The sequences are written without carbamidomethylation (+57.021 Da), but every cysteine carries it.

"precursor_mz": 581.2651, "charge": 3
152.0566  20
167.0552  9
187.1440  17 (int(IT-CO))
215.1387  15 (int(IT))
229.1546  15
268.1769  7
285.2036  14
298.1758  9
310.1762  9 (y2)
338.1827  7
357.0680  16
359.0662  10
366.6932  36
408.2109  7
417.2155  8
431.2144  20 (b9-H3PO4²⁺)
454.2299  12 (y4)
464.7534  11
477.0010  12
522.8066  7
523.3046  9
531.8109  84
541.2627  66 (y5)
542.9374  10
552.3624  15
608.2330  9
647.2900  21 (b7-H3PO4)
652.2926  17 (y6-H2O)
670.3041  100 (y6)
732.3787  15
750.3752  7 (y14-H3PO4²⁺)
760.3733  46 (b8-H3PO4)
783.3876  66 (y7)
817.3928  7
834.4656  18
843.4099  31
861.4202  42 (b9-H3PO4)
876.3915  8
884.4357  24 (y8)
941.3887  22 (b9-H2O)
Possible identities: {"GSYRGGS[Phospho]ITLESGSYK": "moderate", "GS[Phospho]YRGGSITLESGSYK": "very weak"}

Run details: The study's record names Saccharomyces cerevisiae and Homo sapiens. Recorded for this sample: extract: phosphopeptides (Fe(III)-IMAC enrichment). These spectra were measured on Orbitrap Fusion Lumos.